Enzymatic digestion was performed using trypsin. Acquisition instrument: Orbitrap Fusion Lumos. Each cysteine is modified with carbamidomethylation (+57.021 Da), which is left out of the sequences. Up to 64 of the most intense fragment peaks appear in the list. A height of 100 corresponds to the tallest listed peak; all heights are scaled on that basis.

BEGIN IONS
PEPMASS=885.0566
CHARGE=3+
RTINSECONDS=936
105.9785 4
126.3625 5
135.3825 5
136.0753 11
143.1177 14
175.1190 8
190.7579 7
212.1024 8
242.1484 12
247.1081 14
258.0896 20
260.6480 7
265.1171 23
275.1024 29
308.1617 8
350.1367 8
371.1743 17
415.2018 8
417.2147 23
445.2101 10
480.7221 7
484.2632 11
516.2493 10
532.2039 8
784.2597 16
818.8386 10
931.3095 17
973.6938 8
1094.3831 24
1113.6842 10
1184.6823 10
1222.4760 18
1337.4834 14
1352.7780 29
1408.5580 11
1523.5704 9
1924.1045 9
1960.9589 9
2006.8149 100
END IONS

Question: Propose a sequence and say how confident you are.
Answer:
1. EYGIALPCLLDADKYFCECCR: near certain

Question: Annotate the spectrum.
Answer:
175.12 → y1 +R
784.26 → y5
931.31 → y6 +F
1094.38 → y7 +Y
1222.48 → y8 +K
1337.48 → y9 +D
1408.56 → y10 +A
1523.57 → y11 +D
818.84 → y12 2+ +L
2006.81 → y15 +PCL
350.14 → b3 +EYG
275.10 → b2-H2O
445.21 → b4-H2O
516.25 → b5-H2O
265.12 → a2
242.15 → internal-GIA
258.09 → internal-PC
371.17 → internal-LPC
136.08 → imm. Y